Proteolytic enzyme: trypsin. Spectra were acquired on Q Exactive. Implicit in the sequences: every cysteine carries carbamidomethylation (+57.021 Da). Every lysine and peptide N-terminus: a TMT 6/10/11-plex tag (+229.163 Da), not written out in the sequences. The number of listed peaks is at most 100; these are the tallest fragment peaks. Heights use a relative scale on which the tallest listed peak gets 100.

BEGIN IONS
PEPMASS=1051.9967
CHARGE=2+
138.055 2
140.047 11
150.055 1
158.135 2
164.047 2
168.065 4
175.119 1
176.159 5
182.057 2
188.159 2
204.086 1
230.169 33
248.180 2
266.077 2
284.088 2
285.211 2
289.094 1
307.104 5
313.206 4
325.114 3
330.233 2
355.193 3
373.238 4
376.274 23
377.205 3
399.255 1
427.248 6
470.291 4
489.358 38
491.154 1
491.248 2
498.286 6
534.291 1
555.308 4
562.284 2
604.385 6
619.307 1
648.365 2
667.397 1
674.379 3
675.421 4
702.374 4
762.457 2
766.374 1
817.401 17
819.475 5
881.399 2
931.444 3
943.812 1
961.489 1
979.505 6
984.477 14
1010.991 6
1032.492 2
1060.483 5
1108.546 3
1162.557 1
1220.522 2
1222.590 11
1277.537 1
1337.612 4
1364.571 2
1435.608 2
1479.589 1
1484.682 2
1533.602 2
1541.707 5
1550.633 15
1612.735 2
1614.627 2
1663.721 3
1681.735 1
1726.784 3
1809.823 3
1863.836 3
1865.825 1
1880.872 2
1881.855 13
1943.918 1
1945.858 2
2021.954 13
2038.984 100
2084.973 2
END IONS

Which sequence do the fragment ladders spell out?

The neutral mass is 2101.979 Da for the 2+ precursor at m/z 1051.9967.

y series | from C-terminus | start H2O + H+ (19.018):
y1 376.274: +357.256 = K(+229.16)
y2 489.358: +113.084 = L/I
y3 604.385: +115.027 = D
y4 675.421: +71.036 = A
y5 762.457: +87.036 = S
y6 819.475: +57.018 = G
y7 979.505: +160.030 = C(+57.02)
y8 1108.546: +129.041 = E
y9 1222.590: +114.044 = N
y10 1337.612: +115.022 = D
y11 1484.682: +147.070 = F
y12 1541.707: +57.025 = G
y13 1612.735: +71.028 = A
y14 1726.784: +114.049 = N
Intact peptide (MH+) less the final y ion: 376.20 = M(+15.99) with the terminal +229.16

b series, read from the N-terminus, beginning at a proton (1.007):
b1 377.205: +376.198 = M(+15.99) with the terminal +229.16
b2 491.248: +114.043 = N
b3 562.284: +71.036 = A
b4 619.307: +57.023 = G
b5 766.374: +147.067 = F
b6 881.399: +115.025 = D
b 1614.627: +733.228 = a stretch of undetermined residues
Step from the final b ion to the whole peptide (MH+ - H2O): 470.35 = possibly K(+229.16) + L/I (order not shown)

Record: peptide M[Oxidation]NAGFDNECGSADIK, matched; mass 2101.981 Da, calculated. Note that the steps do not separate L from I.

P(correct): 0.99
Explained peaks:
* 230.17 = cleaved tag
* 376.27 = y1
* 377.21 = b1
* 427.25 = b2-CH4SO
* 489.36 = y2
* 491.25 = b2
* 498.29 = b3-CH4SO
* 534.29 = a3
* 555.31 = b4-CH4SO
* 562.28 = b3
* 604.39 = y3
* 619.31 = b4
* 675.42 = y4
* 702.37 = b5-CH4SO
* 762.46 = y5
* 766.37 = b5
* 817.40 = b6-CH4SO
* 819.48 = y6
* 881.40 = b6
* 931.44 = b7-CH4SO
* 961.49 = y7-H2O
* 979.51 = y7
* 1060.48 = b8-CH4SO
* 1108.55 = y8
* 1220.52 = b9-CH4SO
* 1222.59 = y9
* 1277.54 = b10-CH4SO
* 1337.61 = y10
* 1364.57 = b11-CH4SO
* 1435.61 = b12-CH4SO
* 1484.68 = y11
* 1541.71 = y12
* 1550.63 = b13-CH4SO
* 1612.74 = y13
* 1614.63 = b13
* 1663.72 = b14-CH4SO
* 1726.78 = y14